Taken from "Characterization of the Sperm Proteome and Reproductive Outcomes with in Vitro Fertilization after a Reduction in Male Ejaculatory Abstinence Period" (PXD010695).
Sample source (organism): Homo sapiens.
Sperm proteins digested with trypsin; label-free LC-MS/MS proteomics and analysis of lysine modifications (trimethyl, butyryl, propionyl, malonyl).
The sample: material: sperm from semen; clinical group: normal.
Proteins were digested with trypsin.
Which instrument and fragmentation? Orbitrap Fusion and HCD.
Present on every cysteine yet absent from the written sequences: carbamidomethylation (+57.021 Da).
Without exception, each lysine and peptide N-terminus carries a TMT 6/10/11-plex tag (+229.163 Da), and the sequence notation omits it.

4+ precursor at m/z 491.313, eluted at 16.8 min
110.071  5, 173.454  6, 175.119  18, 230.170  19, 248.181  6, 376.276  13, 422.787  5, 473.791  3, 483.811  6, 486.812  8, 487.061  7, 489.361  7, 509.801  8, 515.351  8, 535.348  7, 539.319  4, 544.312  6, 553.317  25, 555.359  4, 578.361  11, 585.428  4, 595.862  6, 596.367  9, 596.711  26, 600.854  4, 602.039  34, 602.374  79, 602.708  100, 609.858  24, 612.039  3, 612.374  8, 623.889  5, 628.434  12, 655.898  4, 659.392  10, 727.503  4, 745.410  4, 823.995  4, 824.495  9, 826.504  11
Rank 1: EKGSSASLVLKR (confidence 99%)
PTMs: only the fixed ones
Elemental formula: C78[13C]12H159N20[15N]3O24
Matched intensity: 36%
Cleavages seen: 7 of 11
Protein's organism: Homo sapiens
Stretches of unproven order: G3-A6, L10-K11
Peak labels:
110.071  5 "?", 173.454  6 "?", 175.119  18 "y1", 230.170  19 "tag ion", 248.181  6 "?", 376.276  13 "?", 422.787  5 "?", 473.791  3 "?", 483.811  6 "?", 486.812  8 "precursor-H2O^4+", 487.061  7 "precursor-NH3^4+", 489.361  7 "?", 509.801  8 "b6^2+", 515.351  8 "y2-NH3", 535.348  7 "y11^3+", 539.319  4 "?", 544.312  6 "b7-H2O^2+", 553.317  25 "b7^2+", 555.359  4 "?", 578.361  11 "?", 585.428  4 "?", 595.862  6 "?", 596.367  9 "?", 596.711  26 "b11^3+", 600.854  4 "b8-H2O^2+", 602.039  34 "?", 602.374  79 "?", 602.708  100 "?", 609.858  24 "b8^2+", 612.039  3 "?", 612.374  8 "?", 623.889  5 "y10^2+", 628.434  12 "y3-NH3", 655.898  4 "?", 659.392  10 "b9^2+", 727.503  4 "y4-NH3", 745.410  4 "?", 823.995  4 "?", 824.495  9 "?", 826.504  11 "?"